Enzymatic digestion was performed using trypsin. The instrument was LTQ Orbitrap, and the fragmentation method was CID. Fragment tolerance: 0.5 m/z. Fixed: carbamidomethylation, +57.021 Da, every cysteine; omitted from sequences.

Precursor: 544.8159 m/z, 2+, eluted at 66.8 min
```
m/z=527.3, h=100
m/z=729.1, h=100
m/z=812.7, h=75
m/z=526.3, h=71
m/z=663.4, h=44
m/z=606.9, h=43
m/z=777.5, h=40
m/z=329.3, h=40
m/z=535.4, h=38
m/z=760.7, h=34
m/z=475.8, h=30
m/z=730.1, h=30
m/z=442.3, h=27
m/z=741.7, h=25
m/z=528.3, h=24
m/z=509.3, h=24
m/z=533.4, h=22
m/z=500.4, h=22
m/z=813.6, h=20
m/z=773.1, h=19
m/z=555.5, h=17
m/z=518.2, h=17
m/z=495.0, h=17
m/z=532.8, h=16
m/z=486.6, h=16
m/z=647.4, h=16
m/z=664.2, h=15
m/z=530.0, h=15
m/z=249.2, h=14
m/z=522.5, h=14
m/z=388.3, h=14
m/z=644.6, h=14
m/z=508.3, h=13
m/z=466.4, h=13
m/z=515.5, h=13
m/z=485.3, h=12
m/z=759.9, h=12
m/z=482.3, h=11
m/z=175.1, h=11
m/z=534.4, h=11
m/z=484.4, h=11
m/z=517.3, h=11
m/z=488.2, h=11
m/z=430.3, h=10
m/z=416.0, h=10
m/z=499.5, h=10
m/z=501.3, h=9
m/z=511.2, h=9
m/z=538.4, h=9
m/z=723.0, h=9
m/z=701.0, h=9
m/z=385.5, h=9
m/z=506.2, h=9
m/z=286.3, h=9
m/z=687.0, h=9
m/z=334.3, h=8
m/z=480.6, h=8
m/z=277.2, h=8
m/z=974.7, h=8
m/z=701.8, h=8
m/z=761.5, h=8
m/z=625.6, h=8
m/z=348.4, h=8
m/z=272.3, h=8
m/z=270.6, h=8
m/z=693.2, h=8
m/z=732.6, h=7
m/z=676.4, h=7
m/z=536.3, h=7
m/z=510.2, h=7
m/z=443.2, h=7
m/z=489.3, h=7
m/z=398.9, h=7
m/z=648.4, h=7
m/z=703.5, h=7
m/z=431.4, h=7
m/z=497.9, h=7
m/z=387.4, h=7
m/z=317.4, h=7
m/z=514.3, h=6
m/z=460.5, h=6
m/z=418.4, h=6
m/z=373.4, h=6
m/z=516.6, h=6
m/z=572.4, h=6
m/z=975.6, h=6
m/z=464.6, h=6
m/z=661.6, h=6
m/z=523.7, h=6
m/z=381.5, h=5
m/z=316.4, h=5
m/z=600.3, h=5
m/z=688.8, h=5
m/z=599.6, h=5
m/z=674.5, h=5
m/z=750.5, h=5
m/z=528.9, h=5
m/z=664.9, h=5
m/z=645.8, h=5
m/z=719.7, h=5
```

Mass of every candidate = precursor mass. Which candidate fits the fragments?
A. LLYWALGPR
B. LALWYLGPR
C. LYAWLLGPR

LYAWLLGPR, option C.

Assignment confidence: very high
Matched peaks: y1 = 175.1, a2 = 249.2, y2 = 272.3, b2 = 277.2, y3 = 329.3, b3 = 348.4, y4 = 442.3, y4 13C = 443.2, precursor-H2O²⁺ = 535.4, y5 = 555.5, b5 = 647.4, b5 13C = 648.4, y6 = 741.7, b6 = 760.7, b6 13C = 761.5, y7 = 812.7, y7 13C = 813.6